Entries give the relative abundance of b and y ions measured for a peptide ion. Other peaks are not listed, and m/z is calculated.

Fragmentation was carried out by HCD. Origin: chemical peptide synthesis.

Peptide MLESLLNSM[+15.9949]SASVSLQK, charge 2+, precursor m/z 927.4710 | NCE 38
peak(147.113, 19) <y1>
peak(245.132, 98) <b2>
peak(275.171, 27) <y2>
peak(374.174, 34) <b3>
peak(388.255, 23) <y3>
peak(461.206, 27) <b4>
peak(475.287, 100) <y4>
peak(574.356, 22) <y5>
peak(661.388, 37) <y6>
peak(732.425, 18) <y7>
peak(801.417, 5) <b7>
peak(819.457, 22) <y8>
peak(1053.525, 13) <y10>
peak(1167.567, 4) <y11>

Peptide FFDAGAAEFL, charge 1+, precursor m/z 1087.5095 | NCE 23
peak(279.170, 5) <y2>
peak(408.213, 3) <y3>
peak(410.171, 5) <b3>
peak(479.250, 4) <y4>
peak(481.208, 5) <b4>
peak(538.230, 5) <b5>
peak(550.287, 5) <y5>
peak(607.309, 12) <y6>
peak(609.267, 36) <b6>
peak(678.346, 11) <y7>
peak(680.304, 48) <b7>
peak(793.373, 12) <y8>
peak(809.346, 100) <b8>
peak(956.415, 55) <b9>

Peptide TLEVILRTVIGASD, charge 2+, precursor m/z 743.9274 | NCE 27
peak(134.045, 6) <y1>
peak(215.139, 41) <b2>
peak(221.077, 100) <y2>
peak(292.114, 11) <y3>
peak(344.182, 48) <b3>
peak(349.135, 33) <y4>
peak(413.263, 2) <b7²⁺>
peak(443.250, 25) <b4>
peak(462.219, 34) <y5>
peak(463.787, 9) <b8²⁺>
peak(513.321, 9) <b9²⁺>
peak(556.334, 13) <b5>
peak(561.288, 2) <y6>
peak(569.863, 4) <b10²⁺>
peak(598.374, 14) <b11²⁺>
peak(633.893, 6) <b12²⁺>
peak(662.336, 3) <y7>
peak(669.418, 4) <b6>
peak(677.409, 3) <b13²⁺>
peak(818.437, 21) <y8>
peak(825.519, 10) <b7>
peak(926.567, 11) <b8>
peak(931.521, 38) <y9>
peak(1025.635, 50) <b9>
peak(1044.605, 37) <y10>
peak(1138.719, 94) <b10>
peak(1143.673, 25) <y11>
peak(1195.741, 19) <b11>
peak(1266.778, 34) <b12>
peak(1272.716, 30) <y12>

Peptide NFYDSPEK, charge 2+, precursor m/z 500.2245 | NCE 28
peak(147.113, 7) <y1>
peak(262.119, 17) <b2>
peak(276.155, 2) <y2>
peak(369.669, 2) <y6²⁺>
peak(373.208, 24) <y3>
peak(425.182, 5) <b3>
peak(443.203, 5) <y7²⁺>
peak(460.240, 32) <y4>
peak(575.267, 41) <y5>
peak(738.330, 100) <y6>
peak(885.399, 9) <y7>

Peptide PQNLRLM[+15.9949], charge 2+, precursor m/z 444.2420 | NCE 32
peak(166.053, 13) <y1>
peak(226.119, 46) <b2>
peak(279.137, 10) <y2>
peak(305.177, 7) <b5²⁺>
peak(340.162, 10) <b3>
peak(361.719, 3) <b6²⁺>
peak(395.716, 4) <y6²⁺>
peak(435.238, 13) <y3>
peak(548.323, 17) <y4>
peak(609.347, 8) <b5>
peak(662.365, 100) <y5>
peak(722.431, 3) <b6>
peak(790.424, 92) <y6>

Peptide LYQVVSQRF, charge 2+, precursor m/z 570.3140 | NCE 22
peak(166.086, 8) <y1>
peak(277.155, 39) <b2>
peak(322.187, 7) <y2>
peak(405.213, 69) <b3>
peak(432.240, 48) <y7²⁺>
peak(450.246, 16) <y3>
peak(487.775, 17) <b8²⁺>
peak(504.282, 37) <b4>
peak(513.772, 23) <y8²⁺>
peak(537.278, 83) <y4>
peak(603.350, 18) <b5>
peak(636.346, 100) <y5>
peak(690.382, 5) <b6>
peak(735.415, 88) <y6>
peak(863.473, 86) <y7>
peak(1026.537, 9) <y8>

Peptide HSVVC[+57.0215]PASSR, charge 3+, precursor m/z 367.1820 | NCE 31
peak(175.119, 19) <y1>
peak(212.121, 2) <b4²⁺>
peak(225.098, 56) <b2>
peak(259.140, 20) <y5²⁺>
peak(262.151, 7) <y2>
peak(292.136, 2) <b5²⁺>
peak(324.167, 72) <b3>
peak(349.183, 54) <y3>
peak(420.220, 44) <y4>
peak(423.235, 62) <b4>
peak(517.273, 100) <y5>
peak(583.266, 17) <b5>
peak(677.304, 3) <y6>

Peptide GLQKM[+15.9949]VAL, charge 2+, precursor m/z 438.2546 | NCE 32
peak(132.102, 100) <y1>
peak(171.113, 52) <b2>
peak(203.139, 43) <y2>
peak(287.655, 22) <b5²⁺>
peak(299.171, 25) <b3>
peak(337.189, 5) <b6²⁺>
peak(427.266, 33) <b4>
peak(449.243, 6) <y4>
peak(574.302, 80) <b5>
peak(577.338, 19) <y5>
peak(673.370, 60) <b6>
peak(705.396, 11) <y6>
peak(744.407, 16) <b7>